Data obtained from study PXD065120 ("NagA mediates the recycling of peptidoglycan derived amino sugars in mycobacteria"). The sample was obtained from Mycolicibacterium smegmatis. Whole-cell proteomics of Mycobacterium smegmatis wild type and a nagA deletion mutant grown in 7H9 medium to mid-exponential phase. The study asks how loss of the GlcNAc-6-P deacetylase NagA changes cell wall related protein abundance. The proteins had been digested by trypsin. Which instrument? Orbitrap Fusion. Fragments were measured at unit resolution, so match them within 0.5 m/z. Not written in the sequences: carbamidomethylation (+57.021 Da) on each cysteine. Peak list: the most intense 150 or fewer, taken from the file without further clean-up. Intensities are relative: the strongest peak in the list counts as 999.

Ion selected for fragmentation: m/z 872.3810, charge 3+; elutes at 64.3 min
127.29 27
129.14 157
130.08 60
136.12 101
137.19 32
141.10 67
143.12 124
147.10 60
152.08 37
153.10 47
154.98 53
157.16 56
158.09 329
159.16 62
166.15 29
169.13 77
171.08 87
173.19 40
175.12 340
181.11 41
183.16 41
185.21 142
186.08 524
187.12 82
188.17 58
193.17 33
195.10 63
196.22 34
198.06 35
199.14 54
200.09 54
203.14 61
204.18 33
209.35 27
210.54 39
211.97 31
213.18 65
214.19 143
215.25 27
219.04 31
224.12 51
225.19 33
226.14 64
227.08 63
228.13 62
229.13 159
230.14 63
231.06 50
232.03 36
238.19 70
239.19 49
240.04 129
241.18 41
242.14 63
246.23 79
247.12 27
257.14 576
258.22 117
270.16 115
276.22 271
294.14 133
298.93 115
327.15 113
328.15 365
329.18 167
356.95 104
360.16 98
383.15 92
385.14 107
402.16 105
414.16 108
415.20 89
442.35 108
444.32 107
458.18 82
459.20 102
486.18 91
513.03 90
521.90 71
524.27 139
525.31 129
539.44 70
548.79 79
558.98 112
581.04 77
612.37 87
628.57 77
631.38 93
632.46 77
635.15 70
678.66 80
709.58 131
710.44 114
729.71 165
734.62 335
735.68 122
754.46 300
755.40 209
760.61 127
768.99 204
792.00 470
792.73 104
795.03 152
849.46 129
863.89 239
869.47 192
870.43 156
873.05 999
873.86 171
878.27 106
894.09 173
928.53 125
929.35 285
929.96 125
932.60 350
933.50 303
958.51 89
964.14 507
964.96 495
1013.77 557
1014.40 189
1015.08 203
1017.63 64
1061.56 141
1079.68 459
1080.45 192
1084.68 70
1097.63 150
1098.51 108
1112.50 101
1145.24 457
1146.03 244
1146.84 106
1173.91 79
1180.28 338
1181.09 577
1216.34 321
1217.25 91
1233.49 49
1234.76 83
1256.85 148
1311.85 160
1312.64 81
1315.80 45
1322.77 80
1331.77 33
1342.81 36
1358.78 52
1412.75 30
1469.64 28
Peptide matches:
* NAAAMMVAASDDRGAAGADDTEFMAR (99%)
Chemical formula: C104H167N33O40S3
Theoretical neutral mass: 2614.1210 Da
Explained intensity: 28%
Bonds covered: 16 of 25
Protein's organism: Mycolicibacterium smegmatis
Measured neutral mass: 2614.121 Da
Stretches of unproven order: N1-A2, A9-S10, R13-A16, G17-D19, T21-E22, F23-M24
Peak assignments:
* 257.14 = b3
* 1013.77 = y20++
* 186.08 = b2
* 964.14 = y19++
* 792.00 = y15++
* 328.15 = b4
* 175.12 = y1
* 1180.28 = y23++
* 734.62 = y14++
* 158.09 = a2
* 754.46 = y6
* 869.47 = y7
* 229.13 = a3 or y2-NH3
* 524.27 = y4
* 849.46 = y16++
* 928.53 = y18++
* 459.20 = b5
* 1112.50 = y10
* 360.16 = y3-NH3
* 246.23 = y2
* 157.16 = y1-H2O